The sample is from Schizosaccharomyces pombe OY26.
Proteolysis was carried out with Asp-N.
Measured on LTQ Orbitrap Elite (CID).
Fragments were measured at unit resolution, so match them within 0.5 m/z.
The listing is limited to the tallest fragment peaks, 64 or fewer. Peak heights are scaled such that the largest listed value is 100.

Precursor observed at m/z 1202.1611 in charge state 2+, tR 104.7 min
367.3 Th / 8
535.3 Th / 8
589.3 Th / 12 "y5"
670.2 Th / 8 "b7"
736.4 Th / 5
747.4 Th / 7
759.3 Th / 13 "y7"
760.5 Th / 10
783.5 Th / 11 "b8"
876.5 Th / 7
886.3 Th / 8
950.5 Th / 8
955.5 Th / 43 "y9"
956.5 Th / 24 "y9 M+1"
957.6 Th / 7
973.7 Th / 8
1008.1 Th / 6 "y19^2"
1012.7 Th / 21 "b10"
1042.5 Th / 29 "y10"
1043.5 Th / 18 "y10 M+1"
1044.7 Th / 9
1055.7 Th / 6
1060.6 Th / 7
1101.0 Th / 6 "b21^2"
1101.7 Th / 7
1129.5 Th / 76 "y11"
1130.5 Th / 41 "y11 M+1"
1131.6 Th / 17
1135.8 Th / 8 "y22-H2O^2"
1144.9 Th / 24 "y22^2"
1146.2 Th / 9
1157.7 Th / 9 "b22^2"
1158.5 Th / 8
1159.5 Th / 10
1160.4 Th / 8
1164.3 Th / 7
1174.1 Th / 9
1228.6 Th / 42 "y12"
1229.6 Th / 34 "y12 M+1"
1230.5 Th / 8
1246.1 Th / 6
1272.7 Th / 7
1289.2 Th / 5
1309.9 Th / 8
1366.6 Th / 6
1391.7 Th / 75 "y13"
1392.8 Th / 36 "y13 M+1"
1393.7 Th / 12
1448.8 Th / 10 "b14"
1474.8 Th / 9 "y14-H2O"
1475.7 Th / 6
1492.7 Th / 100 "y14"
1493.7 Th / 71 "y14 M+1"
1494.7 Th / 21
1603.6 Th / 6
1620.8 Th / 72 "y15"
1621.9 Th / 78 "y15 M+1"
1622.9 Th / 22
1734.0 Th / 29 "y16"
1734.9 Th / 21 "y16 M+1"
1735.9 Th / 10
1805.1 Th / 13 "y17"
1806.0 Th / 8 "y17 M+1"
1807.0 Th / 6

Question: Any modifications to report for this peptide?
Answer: None to report.

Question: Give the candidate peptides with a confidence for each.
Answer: DVSSPLAIKTYVSSPVGITERLA
How sure: 99%

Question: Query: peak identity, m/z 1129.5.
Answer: m/z 1129.5 is identified as y11, representing the last 11 residues (SSPVGITERLA), charge 1+.